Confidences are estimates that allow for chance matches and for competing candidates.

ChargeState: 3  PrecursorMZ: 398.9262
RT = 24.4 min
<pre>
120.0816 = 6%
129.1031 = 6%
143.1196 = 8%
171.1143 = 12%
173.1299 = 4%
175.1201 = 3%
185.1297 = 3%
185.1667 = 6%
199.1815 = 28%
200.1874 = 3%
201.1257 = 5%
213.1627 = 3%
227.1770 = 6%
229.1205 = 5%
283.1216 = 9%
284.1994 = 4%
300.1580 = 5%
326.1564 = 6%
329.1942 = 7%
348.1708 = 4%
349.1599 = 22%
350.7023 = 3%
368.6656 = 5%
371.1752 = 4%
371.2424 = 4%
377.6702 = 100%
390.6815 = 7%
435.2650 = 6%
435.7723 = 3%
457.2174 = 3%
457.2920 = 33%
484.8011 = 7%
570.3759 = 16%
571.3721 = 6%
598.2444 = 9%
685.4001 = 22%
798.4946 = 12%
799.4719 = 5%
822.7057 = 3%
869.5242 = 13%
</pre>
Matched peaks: 457.2920 (y4) | 570.3759 (y5 +L) | 685.4001 (y6 +D) | 798.4946 (y7 +L) | 869.5242 (y8 +A) | 435.2650 (y8++) | 484.8011 (y9++ +V) | 227.1770 (b2 +II) | 129.1031 (y1-H2O) | 199.1815 (a2) | 284.1994 (int IVA) | 300.1580 (int ALD) | 200.1874 (a2 M+1)
Sequences that fit: {"IIVALDLPGRK": "99%"}
Calculated mass: 1193.7496 Da
Mass error: +6.0 ppm
Intensity explained: 39%
Species: Acididesulfobacillus acetoxydans
Observed mass: 1193.757 Da

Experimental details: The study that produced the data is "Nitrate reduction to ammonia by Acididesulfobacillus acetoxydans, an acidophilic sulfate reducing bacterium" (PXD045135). organism=Acididesulfobacillus acetoxydans. Acididesulfobacillus acetoxydans, an acidophilic sulfate reducer, was grown with nitrate or sulfate as electron acceptor to find enzymes of dissimilatory nitrate reduction to ammonium. Comparative proteomics of four biological replicates per condition was performed. Recorded for this sample: strain: DSM 29876; material: cells; medium: anoxic basal medium with glycerol and yeast extract; time: mid-exponential phase; treatment: nitrate as electron acceptor (20 mM nitrate). The digestion used trypsin. MS/MS on Orbitrap Exploris 480, fragmentation by HCD.